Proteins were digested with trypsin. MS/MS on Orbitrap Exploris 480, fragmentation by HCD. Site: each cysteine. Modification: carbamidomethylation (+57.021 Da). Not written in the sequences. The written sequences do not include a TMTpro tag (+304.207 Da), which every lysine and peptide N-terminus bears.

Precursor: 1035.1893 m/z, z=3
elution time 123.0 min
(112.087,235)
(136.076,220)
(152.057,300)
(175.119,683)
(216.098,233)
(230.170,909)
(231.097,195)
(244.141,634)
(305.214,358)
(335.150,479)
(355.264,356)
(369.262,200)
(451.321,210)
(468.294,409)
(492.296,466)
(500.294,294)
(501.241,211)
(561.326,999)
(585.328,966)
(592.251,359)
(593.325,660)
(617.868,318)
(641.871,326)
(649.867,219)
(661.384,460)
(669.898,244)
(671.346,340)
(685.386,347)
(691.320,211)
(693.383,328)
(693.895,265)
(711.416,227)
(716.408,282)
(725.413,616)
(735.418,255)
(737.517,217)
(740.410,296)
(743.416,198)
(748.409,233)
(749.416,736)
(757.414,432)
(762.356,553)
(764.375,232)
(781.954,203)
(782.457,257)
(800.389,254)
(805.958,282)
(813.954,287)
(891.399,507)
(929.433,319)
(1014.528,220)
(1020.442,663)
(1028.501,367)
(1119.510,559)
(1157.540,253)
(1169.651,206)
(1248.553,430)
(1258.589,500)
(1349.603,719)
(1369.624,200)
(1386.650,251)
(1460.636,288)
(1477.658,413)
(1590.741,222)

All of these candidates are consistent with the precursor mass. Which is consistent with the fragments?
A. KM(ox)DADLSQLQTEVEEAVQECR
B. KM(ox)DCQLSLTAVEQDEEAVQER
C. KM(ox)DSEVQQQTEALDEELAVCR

A, i.e. KM(ox)DADLSQLQTEVEEAVQECR. Matches among the b and y ions: 20 for A, 4 for B and 5 for C.

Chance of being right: 0.99
Ions assigned: 1349.603 (y11), 175.119 (y1), 1020.442 (y8), 593.325 (b5 2+), 1119.510 (y9), 762.356 (y6), 891.399 (y7), 335.150 (y2), 757.414 (b8 2+), 1248.553 (y10), 1477.658 (y12), 592.251 (y4), 305.214 (intact tag), 693.383 (b7 2+), 500.294 (b3 2+), 1460.636 (y12-NH3), 813.954 (b9 2+), 112.087 (Imm-R-NH3), 748.409 (b8-H2O 2+), 1590.741 (y13), 649.867 (b6 2+), 737.517 (b1), 691.320 (y5), 369.262 (b1 2+)